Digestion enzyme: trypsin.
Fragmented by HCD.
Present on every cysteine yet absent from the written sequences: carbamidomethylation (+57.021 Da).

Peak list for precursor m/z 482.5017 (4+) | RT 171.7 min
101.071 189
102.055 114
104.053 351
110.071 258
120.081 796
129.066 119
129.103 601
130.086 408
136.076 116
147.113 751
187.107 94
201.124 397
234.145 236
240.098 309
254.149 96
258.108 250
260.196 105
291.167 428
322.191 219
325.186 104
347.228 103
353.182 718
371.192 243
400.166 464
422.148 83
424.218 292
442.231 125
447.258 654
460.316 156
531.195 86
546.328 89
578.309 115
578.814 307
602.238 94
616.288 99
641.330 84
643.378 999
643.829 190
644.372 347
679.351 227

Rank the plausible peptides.
1. EQLAQAMFDHIPVGVGSK, firm, 99%

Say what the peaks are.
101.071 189 imm(Q)
102.055 114 a1
104.053 351 imm(M)
110.071 258 imm(H)
120.081 796 imm(F)
129.066 119 ?
129.103 601 y1-H2O
130.086 408 y1-NH3
136.076 116 ?
147.113 751 y1
187.107 94 y4-NH3++
201.124 397 ?
234.145 236 y2
240.098 309 b2-H2O
254.149 96 int(PVG)
258.108 250 b2
260.196 105 ?
291.167 428 y3
322.191 219 y7++
325.186 104 ?
347.228 103 ?
353.182 718 b3-H2O
371.192 243 b3
400.166 464 ?
422.148 83 ?
424.218 292 b4-H2O
442.231 125 b4
447.258 654 y5
460.316 156 ?
531.195 86 ?
546.328 89 y6
578.309 115 y11++
578.814 307 ?
602.238 94 ?
616.288 99 ?
641.330 84 b6
643.378 999 y7
643.829 190 y12++
644.372 347 ?
679.351 227 y13++